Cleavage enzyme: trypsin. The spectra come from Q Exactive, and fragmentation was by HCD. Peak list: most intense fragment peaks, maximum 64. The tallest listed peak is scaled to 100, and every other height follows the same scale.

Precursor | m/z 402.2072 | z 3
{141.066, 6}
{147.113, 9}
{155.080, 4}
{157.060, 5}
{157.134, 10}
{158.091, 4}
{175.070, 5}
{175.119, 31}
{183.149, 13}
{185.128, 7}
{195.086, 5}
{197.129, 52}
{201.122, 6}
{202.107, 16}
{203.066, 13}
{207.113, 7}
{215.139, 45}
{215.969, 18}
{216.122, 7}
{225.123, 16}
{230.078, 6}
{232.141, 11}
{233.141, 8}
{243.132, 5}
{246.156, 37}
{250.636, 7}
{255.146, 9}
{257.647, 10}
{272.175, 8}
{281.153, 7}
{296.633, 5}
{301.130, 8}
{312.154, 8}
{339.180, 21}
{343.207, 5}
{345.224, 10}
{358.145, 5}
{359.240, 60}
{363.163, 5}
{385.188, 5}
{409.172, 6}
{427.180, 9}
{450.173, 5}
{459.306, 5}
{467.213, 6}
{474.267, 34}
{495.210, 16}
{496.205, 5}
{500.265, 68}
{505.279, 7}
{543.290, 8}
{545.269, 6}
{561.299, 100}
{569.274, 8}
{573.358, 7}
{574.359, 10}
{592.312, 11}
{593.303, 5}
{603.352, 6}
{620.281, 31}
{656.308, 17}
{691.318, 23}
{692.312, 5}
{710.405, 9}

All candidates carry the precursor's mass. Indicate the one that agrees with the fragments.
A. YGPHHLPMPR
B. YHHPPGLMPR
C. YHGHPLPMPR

YHGHPLPMPR, option C. b and y ion matches: 6 for A, 4 for B and 10 for C.

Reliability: 0.99
Annotated peaks:
y1: 175.119
y2: 272.175
y3^2: 202.107
y4: 500.265
y4^2: 250.636
y6: 710.405
b2: 301.130
b3: 358.145
b4: 495.210
b5^2: 296.633
y1-NH3: 158.091
y2-NH3: 255.146
a4: 467.213